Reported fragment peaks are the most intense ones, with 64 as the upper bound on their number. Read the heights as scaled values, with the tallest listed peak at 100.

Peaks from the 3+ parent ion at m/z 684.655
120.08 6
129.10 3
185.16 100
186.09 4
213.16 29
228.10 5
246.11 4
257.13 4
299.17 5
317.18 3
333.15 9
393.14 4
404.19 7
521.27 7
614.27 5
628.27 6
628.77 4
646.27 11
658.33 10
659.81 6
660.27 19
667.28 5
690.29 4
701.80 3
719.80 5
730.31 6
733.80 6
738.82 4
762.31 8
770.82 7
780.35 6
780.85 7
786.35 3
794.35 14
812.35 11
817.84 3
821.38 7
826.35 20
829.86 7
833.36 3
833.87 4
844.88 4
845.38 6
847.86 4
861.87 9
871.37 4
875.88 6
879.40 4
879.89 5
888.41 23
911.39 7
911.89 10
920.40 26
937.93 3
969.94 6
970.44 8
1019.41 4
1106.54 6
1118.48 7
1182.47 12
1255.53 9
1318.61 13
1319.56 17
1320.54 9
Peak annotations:
317.18: y(3) +QAV
521.27: y(5) +FG
658.33: y(6) +H
821.38: y(7) +Y
1106.54: y(9) +RE
1318.61: y(11) +PD
659.81: y(11)(2+)
833.36: y(14)(2+) +AM[+15.9949]E
920.40: y(16)(2+) +SS
969.94: y(17)(2+) +V
213.16: b(2) +IV
299.17: y(3)-H2O
888.41: y(16)-CH4SO(2+)
911.39: y(16)-H2O(2+)
911.89: y(16)-NH3(2+)
185.16: a(2)
186.09: internal-GQ
228.10: internal-SSA-H2O
246.11: internal-SSA
257.13: internal-GQA
333.15: internal-FGQ
393.14: internal-SSAM[+15.9949]
404.19: internal-FGQA
120.08: F immonium
833.87: y(14)(2+) M+1
970.44: y(17)(2+) M+1
Candidate sequences:
1. IVSSAM[+15.9949]EPDREYHFGQAV (firm, 99%)
Modified residues: oxidation on M6 | Formula: C89H134N24O30S | Calculated monoisotopic mass: 2050.9418 Da | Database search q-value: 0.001 | Taxon: Homo sapiens | Precursor neutral mass: 2050.943 Da | Cleavage: one end was not made by the enzyme

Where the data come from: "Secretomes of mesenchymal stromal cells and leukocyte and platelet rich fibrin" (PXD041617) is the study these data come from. Species sampled: Homo sapiens. Sample conditions: material: L-PRF conditioned medium; extract: conditioned medium, 3 kDa ultrafiltration. Proteins were digested with trypsin. Acquisition: HCD on LTQ Orbitrap Elite.